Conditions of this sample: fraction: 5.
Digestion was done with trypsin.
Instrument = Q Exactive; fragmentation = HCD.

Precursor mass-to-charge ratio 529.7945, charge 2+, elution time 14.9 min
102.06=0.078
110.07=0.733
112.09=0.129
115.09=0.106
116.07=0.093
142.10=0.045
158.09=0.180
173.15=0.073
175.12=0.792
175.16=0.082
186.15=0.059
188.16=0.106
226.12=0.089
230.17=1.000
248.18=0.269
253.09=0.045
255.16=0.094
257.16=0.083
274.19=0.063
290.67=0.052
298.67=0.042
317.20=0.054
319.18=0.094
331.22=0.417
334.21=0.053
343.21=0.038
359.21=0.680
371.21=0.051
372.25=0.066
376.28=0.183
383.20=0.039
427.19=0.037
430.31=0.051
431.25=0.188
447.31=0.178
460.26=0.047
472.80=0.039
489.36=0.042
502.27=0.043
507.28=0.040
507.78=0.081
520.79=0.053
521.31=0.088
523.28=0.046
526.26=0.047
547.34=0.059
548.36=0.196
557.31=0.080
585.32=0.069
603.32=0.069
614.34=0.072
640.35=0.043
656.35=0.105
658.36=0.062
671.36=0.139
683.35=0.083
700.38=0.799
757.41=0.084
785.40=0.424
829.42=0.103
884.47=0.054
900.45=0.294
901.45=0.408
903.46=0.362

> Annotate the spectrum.
  175.12 y1
  274.19 y2
  502.27 y5
  603.32 y6
  700.38 y7
  359.21 b1
  557.31 b3
  614.34 b4
  671.36 b5
  785.40 b6
  884.47 b7
  158.09 y1-NH3
  257.16 y2-NH3
  371.21 y3-NH3
  683.35 y7-NH3
  331.22 a1
  757.41 a6
  520.79 p-H2O++
  427.19 PTGGN internal
  526.26 PTGGNV internal
  102.06 immonium E
  112.09 immonium R-NH3
  230.17 intact tag

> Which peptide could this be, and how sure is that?
(tmt)-EPTGGNVR
Confidence: 0.99

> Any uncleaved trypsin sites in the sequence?
No site was missed.

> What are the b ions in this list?
b1, b3, b4, b5, b6 and b7.